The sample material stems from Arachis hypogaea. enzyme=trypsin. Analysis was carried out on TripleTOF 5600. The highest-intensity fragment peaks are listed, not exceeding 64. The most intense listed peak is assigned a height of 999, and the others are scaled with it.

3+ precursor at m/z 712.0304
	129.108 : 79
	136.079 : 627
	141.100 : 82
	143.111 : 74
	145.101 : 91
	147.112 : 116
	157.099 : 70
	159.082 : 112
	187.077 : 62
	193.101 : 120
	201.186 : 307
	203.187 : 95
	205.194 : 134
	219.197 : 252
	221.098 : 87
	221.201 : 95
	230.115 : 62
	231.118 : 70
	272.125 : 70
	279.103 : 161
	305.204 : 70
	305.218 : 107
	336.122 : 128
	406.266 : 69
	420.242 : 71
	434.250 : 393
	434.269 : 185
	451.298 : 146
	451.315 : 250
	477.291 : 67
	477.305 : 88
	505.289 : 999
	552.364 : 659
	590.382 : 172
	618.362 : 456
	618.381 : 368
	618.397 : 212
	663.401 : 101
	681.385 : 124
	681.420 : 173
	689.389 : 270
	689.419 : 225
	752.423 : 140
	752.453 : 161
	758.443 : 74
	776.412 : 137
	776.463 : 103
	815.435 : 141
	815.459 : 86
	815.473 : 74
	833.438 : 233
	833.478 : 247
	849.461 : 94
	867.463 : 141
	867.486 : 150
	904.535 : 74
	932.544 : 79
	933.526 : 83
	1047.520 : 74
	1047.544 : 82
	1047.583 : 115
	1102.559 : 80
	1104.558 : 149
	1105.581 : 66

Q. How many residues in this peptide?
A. Number of residues: 15.

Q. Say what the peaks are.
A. internal-GV at 157.099, internal-GVD at 272.125, internal-DGY at 336.122, a1 at 406.266, b1 at 434.250, y1 at 451.315, a2 at 477.291, b2 at 505.289, y2 at 552.364, a3 at 590.382, b3 at 618.381, y3-18 at 663.401, y3 at 681.420, b4 at 689.419, y4 at 752.453, b5-18 at 758.443, b6-18 at 815.459, b6 at 833.478, y5-18 at 849.461, y5 at 867.463, b7 at 932.544, b8 at 1047.544

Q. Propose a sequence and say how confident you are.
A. [iTRAQ8plex]-EAIASGVDGYDAETK[iTRAQ8plex]
Reliability: very strong
Runners-up: none

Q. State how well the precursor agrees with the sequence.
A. Computed m/z 712.0423, giving -16.7 ppm error.

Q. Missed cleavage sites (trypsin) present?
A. No.

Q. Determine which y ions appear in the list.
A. y1, y2, y3, y4 and y5.

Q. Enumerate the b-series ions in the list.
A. b1, b2, b3, b4, b6, b7 and b8.